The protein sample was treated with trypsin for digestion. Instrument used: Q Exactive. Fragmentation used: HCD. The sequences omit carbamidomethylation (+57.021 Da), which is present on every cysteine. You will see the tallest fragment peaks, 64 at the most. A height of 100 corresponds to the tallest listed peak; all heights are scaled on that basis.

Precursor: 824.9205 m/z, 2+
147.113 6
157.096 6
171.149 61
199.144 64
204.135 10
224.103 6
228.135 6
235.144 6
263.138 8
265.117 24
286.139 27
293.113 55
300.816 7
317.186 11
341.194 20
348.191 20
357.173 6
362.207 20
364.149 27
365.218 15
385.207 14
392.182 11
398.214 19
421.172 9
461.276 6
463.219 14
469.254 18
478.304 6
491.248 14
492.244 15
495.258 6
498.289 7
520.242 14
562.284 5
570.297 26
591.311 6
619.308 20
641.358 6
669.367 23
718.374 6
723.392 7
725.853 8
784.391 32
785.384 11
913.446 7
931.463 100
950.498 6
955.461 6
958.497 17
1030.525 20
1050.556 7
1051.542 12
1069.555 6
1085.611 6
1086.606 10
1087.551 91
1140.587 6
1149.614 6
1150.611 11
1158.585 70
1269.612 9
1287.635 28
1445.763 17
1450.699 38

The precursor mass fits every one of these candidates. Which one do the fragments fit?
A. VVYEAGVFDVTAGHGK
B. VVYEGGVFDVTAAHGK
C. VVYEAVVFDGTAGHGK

It is A, VVYEAGVFDVTAGHGK. The number of matched b and y ions is 21 for A, 10 for B and 15 for C.

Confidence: 0.99
Fragment ions: y1 147.11 | y2 204.14 | y3 341.19 | y4 398.21 | y5 469.25 | y6 570.30 | y7 669.37 | y8 784.39 | y9 931.46 | y10 1030.53 | y11 1087.55 | y12 1158.59 | y13 1287.64 | y14 1450.70 | y14^2 725.85 | b2 199.14 | b3 362.21 | b4 491.25 | b5 562.28 | b6 619.31 | b7 718.37 | y9-H2O 913.45 | y11-H2O 1069.56 | y12-H2O 1140.59 | y13-H2O 1269.61 | a2 171.15 | a6 591.31 | int(GV) 157.10 | int(AGV) 228.14 | int(VY-CO) 235.14 | int(VY) 263.14 | int(YE-CO) 265.12 | int(YE) 293.11 | int(YEA) 364.15 | int(VYE) 392.18 | int(YEAG) 421.17 | int(VYEA) 463.22